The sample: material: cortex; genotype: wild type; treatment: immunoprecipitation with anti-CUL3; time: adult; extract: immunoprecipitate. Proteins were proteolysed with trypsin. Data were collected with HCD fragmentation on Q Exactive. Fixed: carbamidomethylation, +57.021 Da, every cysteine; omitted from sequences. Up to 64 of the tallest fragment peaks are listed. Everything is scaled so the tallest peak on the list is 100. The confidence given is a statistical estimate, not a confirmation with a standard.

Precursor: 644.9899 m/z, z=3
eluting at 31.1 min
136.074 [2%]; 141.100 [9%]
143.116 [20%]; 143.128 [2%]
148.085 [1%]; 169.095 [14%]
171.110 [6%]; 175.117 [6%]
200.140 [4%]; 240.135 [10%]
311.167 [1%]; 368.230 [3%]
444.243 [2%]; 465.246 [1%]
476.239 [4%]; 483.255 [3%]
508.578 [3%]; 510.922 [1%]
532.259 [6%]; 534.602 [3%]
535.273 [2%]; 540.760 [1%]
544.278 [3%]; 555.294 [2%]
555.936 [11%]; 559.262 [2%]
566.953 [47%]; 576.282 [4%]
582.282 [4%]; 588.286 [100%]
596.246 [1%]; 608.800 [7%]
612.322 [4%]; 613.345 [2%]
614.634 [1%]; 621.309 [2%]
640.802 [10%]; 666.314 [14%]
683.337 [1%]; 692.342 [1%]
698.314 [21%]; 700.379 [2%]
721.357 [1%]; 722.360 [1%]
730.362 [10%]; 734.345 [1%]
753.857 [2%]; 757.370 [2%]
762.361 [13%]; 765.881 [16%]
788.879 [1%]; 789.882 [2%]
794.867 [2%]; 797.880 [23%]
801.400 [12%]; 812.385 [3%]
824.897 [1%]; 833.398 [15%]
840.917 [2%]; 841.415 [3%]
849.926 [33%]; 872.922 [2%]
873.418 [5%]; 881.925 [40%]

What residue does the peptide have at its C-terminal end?
Residue: arginine (R).

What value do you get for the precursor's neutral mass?
It comes to 1931.948 Da, via (m/z − 1.00728) × 3.

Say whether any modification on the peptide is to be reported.
Yes. Mods: oxidation on M12.

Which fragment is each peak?
588.286: y16^3 | 881.925: y16^2 | 849.926: y16-CH4SO^2 | 797.880: y14^2 | 698.314: y12^2 | 143.116: a2 | 765.881: y14-CH4SO^2 | 833.398: y15^2 | 666.314: y12-CH4SO^2 | 762.361: y13^2 | 801.400: y15-CH4SO^2 | 555.936: y15^3 | 730.362: y13-CH4SO^2 | 240.135: int PAA | 640.802: y11^2 | 608.800: y11-CH4SO^2 | 171.110: b2 | 175.117: y1 | 873.418: y16-NH3^2 | 476.239: y8^2 | 576.282: y10^2 | 544.278: y10-CH4SO^2 | 368.230: int PAAK | 483.255: int PAAKD | 621.309: y17^3 | 444.243: y8-CH4SO^2 | 700.379: y6-NH3 | 872.922: y16-H2O^2 | 613.345: y5-NH3 | 788.879: y14-H2O^2 | 540.760: y9^2

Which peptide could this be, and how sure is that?
1. AVPAAKDEAESM[+15.9949]SGLRER - 0.99